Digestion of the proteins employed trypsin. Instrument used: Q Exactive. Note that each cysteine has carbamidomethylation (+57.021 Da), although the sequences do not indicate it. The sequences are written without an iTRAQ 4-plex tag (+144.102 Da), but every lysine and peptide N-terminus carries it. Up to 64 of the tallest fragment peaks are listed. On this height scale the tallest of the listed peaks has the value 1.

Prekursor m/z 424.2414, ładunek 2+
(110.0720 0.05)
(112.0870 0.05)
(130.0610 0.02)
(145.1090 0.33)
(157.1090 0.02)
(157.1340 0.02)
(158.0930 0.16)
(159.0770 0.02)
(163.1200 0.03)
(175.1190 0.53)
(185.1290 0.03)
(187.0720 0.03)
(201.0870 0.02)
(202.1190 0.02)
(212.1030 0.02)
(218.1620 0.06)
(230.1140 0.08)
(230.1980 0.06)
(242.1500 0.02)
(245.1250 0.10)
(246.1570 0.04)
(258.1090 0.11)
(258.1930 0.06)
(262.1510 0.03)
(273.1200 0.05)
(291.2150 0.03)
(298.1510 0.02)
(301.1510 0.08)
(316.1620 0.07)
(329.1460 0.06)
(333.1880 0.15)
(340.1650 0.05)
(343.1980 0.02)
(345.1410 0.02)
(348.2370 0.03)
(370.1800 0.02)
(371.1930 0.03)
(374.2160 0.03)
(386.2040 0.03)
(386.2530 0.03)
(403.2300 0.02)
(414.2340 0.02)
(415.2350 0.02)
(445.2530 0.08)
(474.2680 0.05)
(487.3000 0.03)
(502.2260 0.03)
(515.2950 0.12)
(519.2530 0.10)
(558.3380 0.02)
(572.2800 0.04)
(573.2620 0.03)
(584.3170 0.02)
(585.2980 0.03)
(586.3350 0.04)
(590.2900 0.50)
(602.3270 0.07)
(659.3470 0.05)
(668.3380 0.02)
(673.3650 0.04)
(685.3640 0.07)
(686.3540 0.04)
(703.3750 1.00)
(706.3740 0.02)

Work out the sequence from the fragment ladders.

For precursor m/z 424.2414 and charge 2+: neutral mass 846.468 Da.

For the y series, read from the C-terminus and start from water plus a proton (19.018):
y1 175.1190: +156.1012 = R
y2 262.1510: +87.0320 = S
y3 333.1880: +71.0370 = A
y? 519.2530: +186.0650 = a gap that may be W, or A + D, or E + G (this step gives no order)
y? 590.2900: +71.0370 = A
Step from the last y ion to MH+: 257.19 = L/I with the terminal +144.10

b series, read from the N-terminus, beginning at a proton (1.007):
b1 258.1930: +257.1857 = L/I with the terminal +144.10
b? 386.2530: +128.0600 = a gap that may be Q, or A + G (this step gives no order)
b? 515.2950: +129.0420 = E
b? 586.3350: +71.0400 = A
b? 673.3650: +87.0300 = S
Interval from the last b ion to the full peptide (MH+ less H2O): 156.10 = R

Given the precursor mass, the b ion at 386.2530 and the y ion at 519.2530 break bonds that are 57.02 apart: G

The matched peptide reads IAGEASR and has a calculated mass of 846.468 Da. Caveat: nothing in these steps tells L from I.

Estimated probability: 0.99
Labelled peaks: 175.1190 is y1, 262.1510 is y2, 333.1880 is y3, 519.2530 is y5, 590.2900 is y6, 258.1930 is b1, 386.2530 is b3, 515.2950 is b4, 586.3350 is b5, 673.3650 is b6, 157.1090 is y1-H2O, 158.0930 is y1-NH3, 245.1250 is y2-NH3, 316.1620 is y3-NH3, 502.2260 is y5-NH3, 572.2800 is y6-H2O, 573.2620 is y6-NH3, 230.1980 is a1, 487.3000 is a4, 558.3380 is a5, 415.2350 is parent-H2O^2, 159.0770 is internal AS, 187.0720 is internal GE, 201.0870 is internal EA, 258.1090 is internal AGE, 329.1460 is internal AGEA, 345.1410 is internal GEAS, 112.0870 is immonium R-NH3, 145.1090 is tag ion